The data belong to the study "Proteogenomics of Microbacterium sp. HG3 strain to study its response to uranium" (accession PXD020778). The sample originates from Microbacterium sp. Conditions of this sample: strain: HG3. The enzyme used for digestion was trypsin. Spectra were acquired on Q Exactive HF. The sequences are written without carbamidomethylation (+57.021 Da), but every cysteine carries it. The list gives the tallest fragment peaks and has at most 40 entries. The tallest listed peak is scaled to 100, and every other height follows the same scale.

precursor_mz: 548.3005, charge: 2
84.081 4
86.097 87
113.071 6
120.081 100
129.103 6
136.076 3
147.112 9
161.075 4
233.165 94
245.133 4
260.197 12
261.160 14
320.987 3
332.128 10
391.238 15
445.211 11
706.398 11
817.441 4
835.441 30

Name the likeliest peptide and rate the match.
FIEAMIMIK
Certainty: 99%

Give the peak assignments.
- imm. F, 120.081
- a2, 233.165
- imm. L/I, 86.097
- y7, 835.441
- y3, 391.238
- b2, 261.160
- y2, 260.197
- int. IEAM, 445.211
- y6, 706.398
- int. EAM, 332.128
- y1, 147.112
- y1-18, 129.103
- int. MI, 245.133
- imm. K-17, 84.081

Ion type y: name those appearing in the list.
y1, y2, y3, y6 and y7.

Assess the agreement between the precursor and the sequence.
Calculation gives m/z 548.3007, hence an error of -0.3 ppm.